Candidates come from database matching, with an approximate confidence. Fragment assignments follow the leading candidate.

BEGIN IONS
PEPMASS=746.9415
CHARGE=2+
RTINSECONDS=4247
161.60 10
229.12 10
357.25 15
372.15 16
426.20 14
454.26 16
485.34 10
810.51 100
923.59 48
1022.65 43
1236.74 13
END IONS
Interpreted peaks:
229.12  internal VE
357.25  y3
372.15  b4
454.26  internal PVEK
485.34  y4
810.51  y7
923.59  y8
1022.65  y9
1236.74  y11
Assignment: AGQDVVLPVEKPIK
Estimated probability: 99%
Modified residues: none | Molecular formula: C68H117N17O20 | Calculated monoisotopic mass: 1491.8661 Da | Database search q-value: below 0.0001 | From protein: dihydroxy-acid dehydratase (CHLRE_03g206600v5, A8IX80) | Measured neutral mass: 1491.868 Da | Order not shown by the fragments: A1-Q3, P8-E10, P12-K14

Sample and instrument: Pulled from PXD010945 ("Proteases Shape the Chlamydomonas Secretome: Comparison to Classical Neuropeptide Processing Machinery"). This sample is of Chlamydomonas reinhardtii origin. The sample: material: soluble secretome of mating gametes; extract: SDS-PAGE gel slice, tryptic digest. Digestion enzyme: trypsin. Measured on Orbitrap Fusion.